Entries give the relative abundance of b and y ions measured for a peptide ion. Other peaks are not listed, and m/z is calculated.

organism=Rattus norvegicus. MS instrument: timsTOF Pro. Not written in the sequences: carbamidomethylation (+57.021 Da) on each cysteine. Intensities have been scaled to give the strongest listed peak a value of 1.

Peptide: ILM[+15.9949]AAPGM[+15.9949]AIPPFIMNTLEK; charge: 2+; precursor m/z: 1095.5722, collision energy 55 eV
374.211/0.889 = b3,
445.248/0.617 = b4,
516.285/0.568 = b5,
735.371/0.679 = y6,
817.395/0.568 = b8,
848.455/0.580 = y7,
1001.516/0.284 = b10,
1092.576/0.802 = y9,
1189.629/0.123 = y10,
1373.750/1.000 = y12

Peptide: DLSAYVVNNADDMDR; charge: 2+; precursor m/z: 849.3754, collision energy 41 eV
316.150/0.524 = b3,
387.187/0.558 = b4,
536.213/0.336 = y4,
550.251/0.377 = b5,
649.319/0.377 = b6,
651.240/1.000 = y5,
722.277/0.574 = y6,
748.388/0.508 = b7,
836.320/0.713 = y7,
950.363/0.484 = y8,
976.473/0.451 = b9,
1049.432/0.484 = y9,
1148.500/0.402 = y10,
1311.563/0.361 = y11,
1408.605/0.164 = b13

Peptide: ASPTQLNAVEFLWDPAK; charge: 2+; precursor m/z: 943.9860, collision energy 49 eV
315.203/1.000 = y3,
430.230/0.468 = y4,
598.320/0.452 = b6,
712.362/0.325 = b7,
729.393/0.413 = y6,
783.400/0.071 = b8,
876.461/0.595 = y7,
1005.504/0.095 = y8,
1104.572/0.079 = y9,
1175.609/0.365 = y10,
1289.652/0.532 = y11,
1402.737/0.500 = y12

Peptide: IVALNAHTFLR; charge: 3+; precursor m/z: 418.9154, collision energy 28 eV
288.203/0.280 = y2,
337.193/0.052 = y5++,
372.711/0.337 = y6++,
429.733/0.502 = y7++,
435.271/0.596 = y3,
486.275/0.518 = y8++,
521.793/0.534 = y9++,
536.319/0.487 = y4,
571.327/0.202 = y10++,
673.378/0.311 = y5,
744.415/0.368 = y6,
858.458/1.000 = y7,
971.542/0.145 = y8,
1042.579/0.047 = y9

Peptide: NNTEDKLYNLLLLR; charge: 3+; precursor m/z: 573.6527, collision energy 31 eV
288.203/0.897 = y2,
401.287/0.409 = y3,
514.371/0.315 = y4,
627.455/0.536 = y5,
695.409/0.543 = y11++,
702.305/0.362 = b6,
741.498/0.315 = y6,
745.932/1.000 = y12++,
815.389/0.386 = b7,
904.561/0.433 = y7,
978.453/0.213 = b8

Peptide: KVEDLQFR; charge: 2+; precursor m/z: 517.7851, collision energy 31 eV
450.246/0.311 = y3,
472.240/0.228 = b4,
563.330/0.712 = y4,
678.357/0.688 = y5,
713.383/0.449 = b6,
807.400/1.000 = y6,
906.468/0.407 = y7

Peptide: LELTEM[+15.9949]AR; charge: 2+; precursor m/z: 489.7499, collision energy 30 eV
243.134/0.490 = b2,
246.156/0.409 = y2,
522.234/0.419 = y4,
623.282/0.933 = y5,
736.366/1.000 = y6,
865.408/0.267 = y7

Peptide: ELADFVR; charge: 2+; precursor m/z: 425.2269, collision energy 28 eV
243.134/0.512 = b2,
421.256/0.380 = y3,
536.283/1.000 = y4,
607.320/0.611 = y5,
720.404/0.769 = y6

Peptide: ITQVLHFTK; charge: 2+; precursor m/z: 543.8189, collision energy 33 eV
248.160/0.208 = y2,
343.198/0.256 = b3,
395.229/0.535 = y3,
442.266/0.141 = b4,
532.288/1.000 = y4,
555.350/0.375 = b5,
645.372/0.611 = y5,
692.409/0.265 = b6,
744.440/0.516 = y6,
839.477/0.073 = b7,
872.499/0.693 = y7,
940.525/0.237 = b8,
973.547/0.890 = y8